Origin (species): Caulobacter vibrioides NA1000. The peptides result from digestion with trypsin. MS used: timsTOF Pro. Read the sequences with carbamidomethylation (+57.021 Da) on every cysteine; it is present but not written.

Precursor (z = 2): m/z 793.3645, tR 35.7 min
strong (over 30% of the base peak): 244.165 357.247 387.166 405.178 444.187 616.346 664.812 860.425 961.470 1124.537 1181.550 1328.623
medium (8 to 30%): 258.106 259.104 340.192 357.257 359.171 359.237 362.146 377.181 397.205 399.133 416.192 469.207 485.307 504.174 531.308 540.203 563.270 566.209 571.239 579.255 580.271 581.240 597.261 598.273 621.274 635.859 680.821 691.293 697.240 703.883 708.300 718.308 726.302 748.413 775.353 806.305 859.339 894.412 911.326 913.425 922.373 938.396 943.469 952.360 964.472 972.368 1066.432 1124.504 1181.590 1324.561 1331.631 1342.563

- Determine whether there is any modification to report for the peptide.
  Yes, the peptide bears deamidation on N7.

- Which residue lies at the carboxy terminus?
  Lysine, written K.

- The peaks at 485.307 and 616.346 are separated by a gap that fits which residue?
  With a residue mass of 131.040, methionine (M) matches the gap of 131.039.

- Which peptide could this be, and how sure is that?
  EQFGYTN[+0.9840]EMQIPK, 95%

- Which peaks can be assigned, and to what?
  244.165: y2 | 258.106: b2 | 357.247: y3 | 377.181: a3 | 387.166: b3-H2O | 405.178: b3 | 444.187: b4-H2O | 469.207: int. FGYT | 485.307: y4 | 504.174: int. N[+0.9840]EMQ | 616.346: y5 | 664.812: y11 2+ | 708.300: b6-H2O | 726.302: b6 | 860.425: y7 | 943.469: y8-H2O | 952.360: b8-H2O | 961.470: y8 | 1124.537: y9 | 1181.550: y10 | 1324.561: b11-H2O | 1328.623: y11 | 1342.563: b11